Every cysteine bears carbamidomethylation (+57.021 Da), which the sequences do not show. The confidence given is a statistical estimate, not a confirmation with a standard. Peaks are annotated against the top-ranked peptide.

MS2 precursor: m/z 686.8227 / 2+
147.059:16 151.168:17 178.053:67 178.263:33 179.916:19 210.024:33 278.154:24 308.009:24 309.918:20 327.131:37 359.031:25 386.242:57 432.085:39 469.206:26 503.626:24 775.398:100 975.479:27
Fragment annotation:
y4: 386.242
y7: 775.398
y9: 975.479
b3: 327.131
b5: 469.206
ID: DPNAAEPYEPAAK, probable
Modifications: none
Chemical formula: C60H89N15O22
Theoretical neutral mass: 1371.6307 Da
Explained intensity: 42%
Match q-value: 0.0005
Organism: Drosophila melanogaster
Observed mass: 1371.631 Da

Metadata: Sample from Drosophila melanogaster. HA-tag immunoprecipitation from transfected S2 cells; SDS-PAGE, in-gel trypsin digestion, StageTip desalting; Easy-nLC 1200 C18 nanoLC, Orbitrap Fusion Lumos DDA with HCD; label-free quantification. Conditions of this sample: strain: S2 cell line; material: cells; extract: anti-HA immunoprecipitate, in-gel digest. Proteins were digested with trypsin. Mass spectrometer used: Orbitrap Fusion Lumos. Note that fragments of known charge are reported as if singly charged.